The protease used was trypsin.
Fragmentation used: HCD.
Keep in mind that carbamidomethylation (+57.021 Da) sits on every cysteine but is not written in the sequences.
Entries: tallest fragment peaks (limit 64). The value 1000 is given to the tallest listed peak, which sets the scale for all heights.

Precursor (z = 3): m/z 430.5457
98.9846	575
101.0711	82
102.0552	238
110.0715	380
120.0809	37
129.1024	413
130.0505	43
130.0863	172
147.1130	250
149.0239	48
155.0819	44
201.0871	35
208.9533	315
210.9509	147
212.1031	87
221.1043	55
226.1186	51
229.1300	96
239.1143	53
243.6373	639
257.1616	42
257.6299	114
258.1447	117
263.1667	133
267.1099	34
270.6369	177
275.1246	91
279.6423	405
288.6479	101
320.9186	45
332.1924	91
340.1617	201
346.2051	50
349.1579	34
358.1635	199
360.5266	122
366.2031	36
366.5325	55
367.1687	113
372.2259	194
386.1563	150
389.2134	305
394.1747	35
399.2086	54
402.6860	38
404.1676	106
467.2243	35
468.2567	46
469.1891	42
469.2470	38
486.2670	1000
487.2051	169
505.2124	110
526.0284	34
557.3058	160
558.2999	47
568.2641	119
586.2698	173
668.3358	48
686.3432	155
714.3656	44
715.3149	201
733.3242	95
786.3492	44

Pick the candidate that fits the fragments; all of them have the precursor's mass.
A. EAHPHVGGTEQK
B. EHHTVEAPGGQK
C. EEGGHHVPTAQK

EHHTVEAPGGQK, labeled B.

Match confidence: very strong, 99%
Peak assignments:
m/z 486.2670: y5
m/z 243.6373: y5++
m/z 129.1024: y1-H2O
m/z 110.0715: immonium H
m/z 389.2134: y4
m/z 147.1130: y1
m/z 102.0552: a1
m/z 340.1617: int(PGGQ)
m/z 715.3149: b6-H2O
m/z 358.1635: b6-H2O++
m/z 586.2698: b5-H2O
m/z 130.0863: y1-NH3
m/z 487.2051: b4-H2O
m/z 557.3058: y6
m/z 686.3432: y7
m/z 386.1563: b3-H2O
m/z 258.1447: y2-NH3
m/z 367.1687: b6++
m/z 505.2124: b4
m/z 404.1676: b3
m/z 733.3242: b6
m/z 332.1924: y3
m/z 275.1246: int(HH)
m/z 212.1031: int(PGG)
m/z 101.0711: immonium Q
m/z 239.1143: a2
m/z 226.1186: int(APG)
m/z 668.3358: y7-H2O
m/z 155.0819: int(PG)
m/z 786.3492: b7-H2O
m/z 257.1616: y2-H2O
m/z 469.2470: y5-NH3
m/z 402.6860: b7++
m/z 467.2243: int(HTVE)
m/z 201.0871: int(EA)
m/z 267.1099: b2